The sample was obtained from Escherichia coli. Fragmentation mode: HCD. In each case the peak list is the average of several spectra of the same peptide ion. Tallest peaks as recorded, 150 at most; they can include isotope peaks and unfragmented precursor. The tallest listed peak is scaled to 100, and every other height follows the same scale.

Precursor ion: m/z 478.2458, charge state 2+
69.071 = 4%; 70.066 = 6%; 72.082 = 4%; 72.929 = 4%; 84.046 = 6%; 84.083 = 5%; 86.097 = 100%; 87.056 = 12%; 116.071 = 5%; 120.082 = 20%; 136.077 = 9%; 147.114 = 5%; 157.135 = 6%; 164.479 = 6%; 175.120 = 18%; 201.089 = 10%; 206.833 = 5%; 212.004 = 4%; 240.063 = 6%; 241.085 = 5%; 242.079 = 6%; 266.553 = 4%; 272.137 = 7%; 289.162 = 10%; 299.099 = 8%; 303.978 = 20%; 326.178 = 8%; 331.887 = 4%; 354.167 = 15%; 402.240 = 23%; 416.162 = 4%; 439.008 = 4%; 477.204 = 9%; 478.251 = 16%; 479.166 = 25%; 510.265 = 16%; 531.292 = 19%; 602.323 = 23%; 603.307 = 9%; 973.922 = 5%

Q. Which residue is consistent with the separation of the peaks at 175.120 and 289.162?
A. The residue mass of asparagine (N) is 114.043, which matches the gap of 114.042.

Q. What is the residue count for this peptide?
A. The peptide is 8 residues long.

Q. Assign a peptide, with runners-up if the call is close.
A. Q(pyro)EIAEINR
Estimated confidence: 99%

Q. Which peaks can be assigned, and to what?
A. a1 = 84.046 | immonium L/I = 86.097 | immonium N = 87.056 | y1 = 175.120 | internal-AE = 201.089 | b2 = 241.085 | y2-17 = 272.137 | y2 = 289.162 | a3 = 326.178 | b3 = 354.167 | y3 = 402.240 | parent^2 = 478.251 | y4 = 531.292 | y5 = 602.323